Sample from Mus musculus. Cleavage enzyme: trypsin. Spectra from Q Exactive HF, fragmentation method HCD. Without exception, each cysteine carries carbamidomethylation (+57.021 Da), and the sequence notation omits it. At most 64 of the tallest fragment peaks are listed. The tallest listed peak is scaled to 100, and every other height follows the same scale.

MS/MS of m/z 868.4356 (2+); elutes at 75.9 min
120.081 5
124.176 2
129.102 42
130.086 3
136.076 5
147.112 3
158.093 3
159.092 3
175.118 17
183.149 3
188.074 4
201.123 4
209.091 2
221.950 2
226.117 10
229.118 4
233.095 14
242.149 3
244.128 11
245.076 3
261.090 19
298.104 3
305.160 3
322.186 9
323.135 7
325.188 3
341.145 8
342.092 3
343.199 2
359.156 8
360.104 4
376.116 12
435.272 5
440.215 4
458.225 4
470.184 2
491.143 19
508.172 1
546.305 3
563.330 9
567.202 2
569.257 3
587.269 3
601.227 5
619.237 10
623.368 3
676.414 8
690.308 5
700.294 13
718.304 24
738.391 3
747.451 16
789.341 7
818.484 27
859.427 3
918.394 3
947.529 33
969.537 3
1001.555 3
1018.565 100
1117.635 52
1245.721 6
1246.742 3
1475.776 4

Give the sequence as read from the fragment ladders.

Precursor at m/z 868.4356 and 2+, hence neutral mass 1734.857 Da.

Reading the y ions from the C-terminus, with water plus a proton (19.018) as the start:
y1 175.118: +156.100 = R
y2 322.186: +147.068 = F
y3 435.272: +113.086 = L/I
y4 563.330: +128.058 = Q
y5 676.414: +113.084 = L/I
y6 747.451: +71.037 = A
y7 818.484: +71.033 = A
y8 947.529: +129.045 = E
y9 1018.565: +71.036 = A
y10 1117.635: +99.070 = V
y11 1245.721: +128.086 = K
y13 1475.776: +230.055 = tentatively D + D
Taking the last y ion from MH+ leaves 260.09 = a mass that would fit E + M

Reading the b ions from the N-terminus, with a proton (1.007) as the start:
b2 261.090: +260.083 = a mass that would fit E + M
b3 376.116: +115.026 = D
b4 491.143: +115.027 = D
b5 619.237: +128.094 = K
b6 718.304: +99.067 = V
b7 789.341: +71.037 = A
b8 918.394: +129.053 = E

Result: (260.083 Da)DDKVAEAALQLFR, incomplete where a mass is shown. L is written for L/I.

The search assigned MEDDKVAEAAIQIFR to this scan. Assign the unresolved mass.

The gap of 260.083 is ME, calculated 260.083.
The whole peptide comes to 1734.861 Da, against 1734.857 measured.

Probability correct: 0.99
Peak assignments: 120.081 immonium F | 158.093 y1-NH3 | 175.118 y1 | 233.095 a2 | 242.149 internal IQ | 244.128 internal DK | 245.076 internal ED | 261.090 b2 | 305.160 y2-NH3 | 322.186 y2 | 342.092 internal EDD-H2O | 343.199 internal DKV | 359.156 internal DDK | 360.104 internal EDD | 376.116 b3 | 435.272 y3 | 458.225 internal DDKV | 491.143 b4 | 546.305 y4-NH3 | 563.330 y4 | 587.269 b11²⁺ | 601.227 b5-H2O | 619.237 b5 | 623.368 y11²⁺ | 676.414 y5 | 690.308 a6 | 700.294 b6-H2O | 718.304 b6 | 738.391 y13²⁺ | 747.451 y6 | 789.341 b7 | 818.484 y7 | 859.427 prec-H2O²⁺ | 918.394 b8 | 947.529 y8 | 1018.565 y9 | 1117.635 y10 | 1245.721 y11 | 1475.776 y13